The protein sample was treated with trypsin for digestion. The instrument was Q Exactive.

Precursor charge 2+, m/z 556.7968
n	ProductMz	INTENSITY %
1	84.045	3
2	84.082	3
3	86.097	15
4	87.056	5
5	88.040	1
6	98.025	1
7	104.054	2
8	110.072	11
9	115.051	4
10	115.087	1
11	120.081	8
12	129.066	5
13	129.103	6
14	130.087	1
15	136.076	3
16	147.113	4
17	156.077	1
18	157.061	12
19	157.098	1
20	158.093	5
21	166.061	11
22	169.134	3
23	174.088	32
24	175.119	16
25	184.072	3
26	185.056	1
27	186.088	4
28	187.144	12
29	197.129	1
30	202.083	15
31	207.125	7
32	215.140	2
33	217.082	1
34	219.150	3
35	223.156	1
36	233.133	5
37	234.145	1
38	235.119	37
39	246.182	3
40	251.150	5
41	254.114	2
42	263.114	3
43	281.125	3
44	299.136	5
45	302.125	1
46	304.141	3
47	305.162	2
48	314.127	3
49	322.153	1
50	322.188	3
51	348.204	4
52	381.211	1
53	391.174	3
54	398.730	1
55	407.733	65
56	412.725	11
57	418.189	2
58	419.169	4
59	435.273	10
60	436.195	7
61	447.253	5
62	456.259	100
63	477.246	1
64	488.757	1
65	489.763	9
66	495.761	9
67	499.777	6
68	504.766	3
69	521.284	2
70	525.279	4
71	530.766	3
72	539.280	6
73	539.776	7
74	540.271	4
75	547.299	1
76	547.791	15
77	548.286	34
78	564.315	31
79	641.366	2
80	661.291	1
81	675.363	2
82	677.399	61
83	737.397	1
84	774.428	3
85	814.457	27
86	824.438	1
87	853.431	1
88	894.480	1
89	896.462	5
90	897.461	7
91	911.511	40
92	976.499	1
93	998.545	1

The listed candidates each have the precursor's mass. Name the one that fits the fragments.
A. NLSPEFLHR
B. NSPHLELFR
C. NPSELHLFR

Final answer: B, NSPHLELFR. Matched b and y fragment ions: 3 for A, 14 for B and 8 for C.

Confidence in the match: confident, 99%
Peak annotations: immonium E-H2O at 84.045, immonium L/I at 86.097, a1+ at 87.056, immonium H at 110.072, immonium F at 120.081, y1-NH3+ at 158.093, a2+ at 174.088, y1+ at 175.119, b2-H2O+ at 184.072, b2-NH3+ at 185.056, b2+ at 202.083, internal PH-CO at 207.125, internal HL-CO at 223.156, internal PH at 235.119, internal HL at 251.150, b3-H2O+ at 281.125, b3+ at 299.136, internal SPH-H2O at 304.141, y2-NH3+ at 305.162, internal SPH at 322.153, y2+ at 322.188, internal PHL at 348.204, y6-H2O++ at 398.730, y6++ at 407.733, b4-H2O+ at 418.189, b4-NH3+ at 419.169, y3+ at 435.273, b4+ at 436.195, y7-H2O++ at 447.253, y7++ at 456.259, internal PHLE at 477.246, y8++ at 499.777, prec-H2O++ at 547.791, prec-NH3++ at 548.286, y4+ at 564.315, b6-NH3+ at 661.291, y5+ at 677.399, internal PHLELF at 737.397, y6+ at 814.457, y7-NH3+ at 894.480, y7+ at 911.511, y8+ at 998.545